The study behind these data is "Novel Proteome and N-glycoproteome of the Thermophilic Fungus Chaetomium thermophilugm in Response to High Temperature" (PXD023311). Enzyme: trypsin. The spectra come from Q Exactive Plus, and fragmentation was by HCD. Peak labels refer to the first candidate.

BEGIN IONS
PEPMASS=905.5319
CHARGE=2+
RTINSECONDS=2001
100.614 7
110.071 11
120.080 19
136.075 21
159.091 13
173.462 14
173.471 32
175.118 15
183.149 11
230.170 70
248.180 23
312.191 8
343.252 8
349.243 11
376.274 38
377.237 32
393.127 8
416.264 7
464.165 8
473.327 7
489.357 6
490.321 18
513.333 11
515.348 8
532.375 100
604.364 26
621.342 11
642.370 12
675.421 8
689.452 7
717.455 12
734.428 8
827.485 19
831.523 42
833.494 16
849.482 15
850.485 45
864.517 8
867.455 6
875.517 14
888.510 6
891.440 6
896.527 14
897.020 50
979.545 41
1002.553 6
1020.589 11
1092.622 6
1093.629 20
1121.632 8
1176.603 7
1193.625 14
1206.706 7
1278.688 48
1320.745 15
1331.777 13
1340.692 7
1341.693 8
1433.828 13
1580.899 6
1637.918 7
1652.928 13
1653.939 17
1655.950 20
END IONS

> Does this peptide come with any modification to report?
Yes; a TMT 6/10/11-plex tag on the N-terminus and a TMT 6/10/11-plex tag on K10.

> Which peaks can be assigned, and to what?
Imm-F (120.080), y1 (175.118), tag ion (230.170), a1 (349.243), b1 (377.237), y5^2 (416.264), b2 (490.321), y2-NH3 (515.348), y2 (532.375), b3 (604.364), y5 (831.523), b5 (864.517), precursor-H2O^2 (896.527), precursor-NH3^2 (897.020), b6 (979.545), b7 (1092.622), y8 (1206.706), b9 (1278.688), y9 (1320.745), y10 (1433.828)

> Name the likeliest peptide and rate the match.
1. [TMT6plex]-FLNIFDLADK[TMT6plex]R 0.99

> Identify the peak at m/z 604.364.
The m/z 604.364 peak is b3, meaning the first 3 residues (FLN), charge 1+.

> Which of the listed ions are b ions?
b1, b2, b3, b5, b6, b7 and b9.

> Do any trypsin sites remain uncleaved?
1 (after K10).

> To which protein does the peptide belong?
NADPH--cytochrome P450 reductase (cprA, G0S5R5, Chaetomium thermophilum), residues 443 to 453.